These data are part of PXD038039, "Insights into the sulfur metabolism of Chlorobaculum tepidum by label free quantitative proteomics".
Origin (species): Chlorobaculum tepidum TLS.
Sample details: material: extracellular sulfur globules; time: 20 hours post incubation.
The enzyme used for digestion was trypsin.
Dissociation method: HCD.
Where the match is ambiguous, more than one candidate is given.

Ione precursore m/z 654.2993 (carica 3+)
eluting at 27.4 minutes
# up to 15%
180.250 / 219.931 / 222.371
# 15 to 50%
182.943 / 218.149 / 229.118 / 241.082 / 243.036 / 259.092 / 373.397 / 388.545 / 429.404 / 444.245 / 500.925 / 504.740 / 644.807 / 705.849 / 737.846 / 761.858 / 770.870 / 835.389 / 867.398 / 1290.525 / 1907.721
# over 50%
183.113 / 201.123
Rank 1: EVEEWNAM(ox)RQNNPEAK
ID confidence: high
Next best: none
Modifications: oxidation on M8
Monoisotopic mass: 1959.8745 Da
Mass error: +0.8 ppm
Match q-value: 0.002
Organism: Chlorobaculum tepidum
Measured neutral mass: 1959.876 Da
Residues whose order the peaks leave open: E1-V2, N6-N12, P13-E14, A15-K16
Peak identities: 218.149 y2, 444.245 y4, 644.807 y11++, 737.846 y12++, 229.118 b2, 705.849 y12-CH4SO++, 201.123 a2